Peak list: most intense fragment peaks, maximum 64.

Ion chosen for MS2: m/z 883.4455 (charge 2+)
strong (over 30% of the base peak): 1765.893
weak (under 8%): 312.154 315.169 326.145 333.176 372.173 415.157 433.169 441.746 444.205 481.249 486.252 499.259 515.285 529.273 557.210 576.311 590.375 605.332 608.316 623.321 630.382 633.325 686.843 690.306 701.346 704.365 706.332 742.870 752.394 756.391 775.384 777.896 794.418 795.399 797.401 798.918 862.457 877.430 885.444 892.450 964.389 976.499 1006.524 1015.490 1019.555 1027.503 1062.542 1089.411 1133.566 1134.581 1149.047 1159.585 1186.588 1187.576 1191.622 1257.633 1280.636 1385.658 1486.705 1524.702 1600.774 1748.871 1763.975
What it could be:
1. KLQ[Deamidated]DFASTVEALEEGK (fair)
Assigned peaks: prec 1765.893 | b6 704.365 | y7 775.384 | y3 333.176 | b4 486.252 | b5 633.325 | y4-18 444.205 | y10 1062.542 | y3-18 315.169 | y12 1280.636 | y14 1524.702 | b8 892.450 | y11 1133.566 | a5 605.332

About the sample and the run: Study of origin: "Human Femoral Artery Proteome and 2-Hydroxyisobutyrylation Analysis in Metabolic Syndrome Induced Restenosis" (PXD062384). Sampled organism(s): Homo sapiens. Proteins were cut into peptides with trypsin. The peptides were measured on timsTOF Pro. The software merged each recognised isotope cluster into one peak at charge 1.